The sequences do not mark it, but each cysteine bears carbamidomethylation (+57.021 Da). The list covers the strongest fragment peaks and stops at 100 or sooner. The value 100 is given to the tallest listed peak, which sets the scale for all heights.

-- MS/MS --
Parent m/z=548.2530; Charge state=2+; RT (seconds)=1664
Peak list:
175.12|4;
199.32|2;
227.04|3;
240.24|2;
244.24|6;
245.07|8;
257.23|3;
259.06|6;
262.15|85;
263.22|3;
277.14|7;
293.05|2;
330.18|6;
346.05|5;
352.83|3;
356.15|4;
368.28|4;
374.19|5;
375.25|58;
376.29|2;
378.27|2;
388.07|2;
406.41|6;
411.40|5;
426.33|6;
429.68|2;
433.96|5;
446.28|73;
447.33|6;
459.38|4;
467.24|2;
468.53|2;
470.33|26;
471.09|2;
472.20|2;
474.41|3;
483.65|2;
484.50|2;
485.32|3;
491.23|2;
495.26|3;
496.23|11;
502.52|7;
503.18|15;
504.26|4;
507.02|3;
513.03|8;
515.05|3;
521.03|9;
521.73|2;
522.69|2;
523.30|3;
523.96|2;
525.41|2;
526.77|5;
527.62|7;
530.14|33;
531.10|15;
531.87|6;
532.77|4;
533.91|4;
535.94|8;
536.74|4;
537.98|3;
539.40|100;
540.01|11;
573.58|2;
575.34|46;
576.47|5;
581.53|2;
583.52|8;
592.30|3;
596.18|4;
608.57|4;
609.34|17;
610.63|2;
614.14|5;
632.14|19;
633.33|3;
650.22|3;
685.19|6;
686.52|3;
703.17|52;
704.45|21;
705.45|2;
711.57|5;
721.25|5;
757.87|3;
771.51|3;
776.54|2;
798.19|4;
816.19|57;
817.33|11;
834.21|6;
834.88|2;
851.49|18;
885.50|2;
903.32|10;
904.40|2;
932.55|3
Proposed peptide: EDFEEALSR (confidence 0.99)
Theoretical neutral mass: 1094.4880 Da | Intensity explained: 57% | Protein: Pyruvate, phosphate dikinase (Tb11.02.4150, Q385E1) | Location: 156-164 | Organism: Trypanosoma brucei
Explained peaks: 175.12 y1 | 227.04 b2-H2O | 245.07 b2 | 262.15 y2 | 374.19 b3-H2O | 375.25 y3 | 376.29 y3 isotope | 446.28 y4 | 447.33 y4 isotope | 503.18 b4-H2O | 504.26 b4-H2O isotope | 539.40 precursor-H2O++ | 540.01 precursor-NH3++ | 575.34 y5 | 576.47 y5 isotope | 632.14 b5-H2O | 633.33 b5-H2O isotope | 650.22 b5 | 703.17 b6-H2O | 704.45 y6 | 705.45 y6 isotope | 721.25 b6 | 851.49 y7 | 903.32 b8-H2O | 904.40 b8-H2O isotope

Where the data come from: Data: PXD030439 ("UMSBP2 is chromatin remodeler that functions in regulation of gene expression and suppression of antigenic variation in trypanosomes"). Origin (species): Trypanosoma brucei. The study examines whether the Trypanosoma brucei zinc-finger protein UMSBP2 acts as a chromatin remodeler. Proteins binding UMSBP2 were captured from cell lysate on an affinity column carrying UMSBP2, eluted with high salt, separated by SDS-PAGE, and gel bands were identified by LC-MS/MS. Experimental condition: material: cell lysate; treatment: affinity pull-down with TbUMSBP2 bait; extract: high-salt eluate, SDS-PAGE gel band, tryptic digest. enzyme=trypsin. The spectra come from LTQ Orbitrap, and fragmentation was by CID. Fragment masses are of low resolution, good to about 0.5 m/z.